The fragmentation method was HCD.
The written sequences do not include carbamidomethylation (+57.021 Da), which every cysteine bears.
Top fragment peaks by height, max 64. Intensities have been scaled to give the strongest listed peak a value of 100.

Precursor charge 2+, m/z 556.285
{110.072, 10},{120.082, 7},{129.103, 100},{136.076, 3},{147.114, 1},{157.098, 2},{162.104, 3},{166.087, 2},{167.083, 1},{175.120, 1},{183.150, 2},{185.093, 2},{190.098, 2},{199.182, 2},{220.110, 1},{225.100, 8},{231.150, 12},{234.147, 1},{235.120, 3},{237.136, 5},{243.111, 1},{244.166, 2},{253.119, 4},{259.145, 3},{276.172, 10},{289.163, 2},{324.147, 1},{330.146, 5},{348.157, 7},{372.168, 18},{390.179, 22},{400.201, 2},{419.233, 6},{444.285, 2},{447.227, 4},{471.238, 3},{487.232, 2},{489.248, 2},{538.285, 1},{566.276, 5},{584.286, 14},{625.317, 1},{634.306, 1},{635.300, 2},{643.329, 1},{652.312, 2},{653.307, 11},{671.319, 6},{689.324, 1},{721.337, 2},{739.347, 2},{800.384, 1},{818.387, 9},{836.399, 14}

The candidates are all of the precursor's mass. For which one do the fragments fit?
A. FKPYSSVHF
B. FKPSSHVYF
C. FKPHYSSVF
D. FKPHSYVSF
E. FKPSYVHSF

Pick E, FKPSYVHSF. Compare the matched b and y ions: 5 for A, 5 for B, 4 for C, 5 for D and 8 for E.

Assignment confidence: 0.99
Marked peaks:
ion	m/z
immonium H	110.072
immonium F	120.082
immonium Y	136.076
y1	166.087
y2	253.119
b2-NH3	259.145
b2	276.172
int PSY-H2O	330.146
int PSY	348.157
y3-H2O	372.168
y3	390.179
int YVH	400.201
int PSYV	447.227
y4-H2O	471.238
int SYVH	487.232
y4	489.248
int PSYVH	584.286
y5-H2O	634.306
y5	652.312
int PSYVHS	671.319
y6-H2O	721.337
y6	739.347
y7-H2O	818.387
y7	836.399